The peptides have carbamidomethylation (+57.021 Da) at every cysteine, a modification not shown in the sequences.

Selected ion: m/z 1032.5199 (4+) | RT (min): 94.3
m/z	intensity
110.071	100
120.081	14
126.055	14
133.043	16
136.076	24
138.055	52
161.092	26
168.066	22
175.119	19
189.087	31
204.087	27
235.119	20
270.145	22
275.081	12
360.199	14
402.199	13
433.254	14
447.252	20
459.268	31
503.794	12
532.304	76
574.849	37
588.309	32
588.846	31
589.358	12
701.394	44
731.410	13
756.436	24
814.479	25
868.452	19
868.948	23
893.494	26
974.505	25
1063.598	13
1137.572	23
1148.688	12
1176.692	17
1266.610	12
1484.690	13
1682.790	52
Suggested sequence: TSVNVVRHLGIVGECNIQFALHPTSMEYCIIEVNAR - very high, 99%
Chemical formula: C179H288N52O54S3
Calculated monoisotopic mass: 4126.0551 Da
Error: -1.1 ppm
Backbone bonds with an ion: 20 of 35
Protein: Carbamoyl-phosphate synthase [ammonia], mitochondrial (Cps1, Q8C196)
Species: Mus musculus
Neutral mass: 4126.050 Da
Stretches of unproven order: T1-S2, V3-N4, V5-R7, V12-E14, C15-N16, I17-H22, P23-T24, S25-M26, N34-A35
Fragment matches:
110.071: Imm-H
120.081: Imm-F
133.043: Imm-C(cam)
136.076: Imm-Y
161.092: a2
175.119: y1
189.087: b2
235.119: int HP
270.145: b3-H2O
275.081: int CN
360.199: y3
402.199: b4
447.252: b8^2
459.268: y4
503.794: b9^2
532.304: b10^2
588.309: y5
588.846: b11^2
701.394: y6
731.410: b14^2
756.436: b7
814.479: y7
868.452: b16^2
868.948: b16^2 isotope
893.494: b8
974.505: y8
1063.598: b10
1137.572: y9
1148.688: a11
1176.692: b11
1266.610: y10
1484.690: y12
1682.790: y14

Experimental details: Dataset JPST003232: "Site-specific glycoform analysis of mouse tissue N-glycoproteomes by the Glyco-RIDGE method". The sample material stems from Mus musculus. Enzymatic digestion was performed using trypsin. MS used: LTQ Orbitrap Velos.